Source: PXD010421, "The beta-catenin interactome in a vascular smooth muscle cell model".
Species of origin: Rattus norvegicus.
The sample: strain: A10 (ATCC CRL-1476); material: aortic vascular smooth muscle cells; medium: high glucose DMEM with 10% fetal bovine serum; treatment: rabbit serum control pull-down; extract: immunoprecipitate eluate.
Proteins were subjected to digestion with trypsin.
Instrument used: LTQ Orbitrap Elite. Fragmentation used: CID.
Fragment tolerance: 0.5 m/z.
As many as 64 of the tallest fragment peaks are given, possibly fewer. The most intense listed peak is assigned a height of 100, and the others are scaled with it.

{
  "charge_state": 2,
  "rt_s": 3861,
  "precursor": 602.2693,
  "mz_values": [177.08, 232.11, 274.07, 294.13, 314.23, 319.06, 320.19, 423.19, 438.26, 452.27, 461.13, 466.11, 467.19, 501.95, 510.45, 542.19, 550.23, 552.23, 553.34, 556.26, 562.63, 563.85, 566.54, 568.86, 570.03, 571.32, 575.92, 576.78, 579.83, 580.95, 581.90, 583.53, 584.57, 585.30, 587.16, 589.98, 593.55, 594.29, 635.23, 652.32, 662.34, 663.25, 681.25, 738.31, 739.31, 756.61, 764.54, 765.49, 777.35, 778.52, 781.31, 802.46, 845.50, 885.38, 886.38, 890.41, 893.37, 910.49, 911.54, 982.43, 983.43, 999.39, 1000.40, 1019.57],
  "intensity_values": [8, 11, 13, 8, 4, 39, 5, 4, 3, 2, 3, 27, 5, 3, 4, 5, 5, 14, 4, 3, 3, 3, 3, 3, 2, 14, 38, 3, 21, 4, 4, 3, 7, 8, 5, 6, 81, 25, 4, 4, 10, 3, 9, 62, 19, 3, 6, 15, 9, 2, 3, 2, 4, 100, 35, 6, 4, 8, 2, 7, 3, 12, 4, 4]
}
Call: (+57.02)-FNFGEEEFK
ID confidence: 85%
Other contenders: another sequence or form 15%
Elemental formula: C56H74N12O18
Theoretical neutral mass: 1202.5244 Da
Precursor error: -0.3 ppm
Backbone bonds with an ion: 7 of 8
Neutral mass: 1202.524 Da
Order not shown by the fragments: F8-K9
What each peak is:
- y7, 885.38
- precursor-H2O²⁺, 593.55
- y6, 738.31
- b2, 319.06
- y7 iso1, 886.38
- b3, 466.11
- y6 iso1, 739.31
- y4, 552.23
- y8, 999.39
- y5, 681.25
- y2, 294.13
- b7, 910.49
- a1, 177.08
- y8-NH3, 982.43
- b3 iso1, 467.19
- y8 iso1, 1000.40
- b7-NH3, 893.37
- y3, 423.19
- y4 iso1, 553.34
- b5-NH3, 635.23
- b5, 652.32
- y8-NH3 iso1, 983.43
- a3, 438.26
- b6, 781.31
- b7 iso1, 911.54